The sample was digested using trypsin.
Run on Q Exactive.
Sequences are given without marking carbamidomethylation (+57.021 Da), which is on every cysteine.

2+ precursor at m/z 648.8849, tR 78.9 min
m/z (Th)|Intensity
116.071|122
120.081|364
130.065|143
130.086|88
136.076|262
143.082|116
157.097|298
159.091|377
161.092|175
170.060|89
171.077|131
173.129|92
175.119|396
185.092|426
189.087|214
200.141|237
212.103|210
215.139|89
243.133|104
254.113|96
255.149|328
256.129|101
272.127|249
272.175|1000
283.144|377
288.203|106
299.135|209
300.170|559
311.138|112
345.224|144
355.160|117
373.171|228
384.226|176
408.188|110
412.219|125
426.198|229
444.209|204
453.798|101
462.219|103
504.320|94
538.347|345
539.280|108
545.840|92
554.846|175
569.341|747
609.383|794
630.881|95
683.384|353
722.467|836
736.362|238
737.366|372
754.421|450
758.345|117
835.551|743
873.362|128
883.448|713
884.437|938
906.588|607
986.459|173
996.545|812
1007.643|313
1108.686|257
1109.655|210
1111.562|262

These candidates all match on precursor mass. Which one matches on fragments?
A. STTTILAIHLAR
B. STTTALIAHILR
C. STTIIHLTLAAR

Answer: B
Per candidate, the matched b and y ions number 9 for A, 14 for B and 6 for C.

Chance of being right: 99%
Peak identities:
| m/z | ion |
|---|---|
| 722.47 | y6 |
| 609.38 | y5 |
| 835.55 | y7 |
| 906.59 | y8 |
| 175.12 | y1 |
| 538.35 | y4 |
| 1007.64 | y9 |
| 1108.69 | y10 |
| 272.13 | b3-H2O |
| 373.17 | b4-H2O |
| 189.09 | b2 |
| 444.21 | b5-H2O |
| 161.09 | a2 |
| 554.85 | y10²⁺ |
| 171.08 | b2-H2O |
| 288.20 | y2 |
| 462.22 | b5 |
| 453.80 | y8²⁺ |
| 504.32 | y9²⁺ |
| 545.84 | y10-H2O²⁺ |
Probable second peptide in the scan: SPNIFFEDVAR (2+), giving b2 185.09, b3 299.14, y3 345.22, b4 412.22, y6 736.36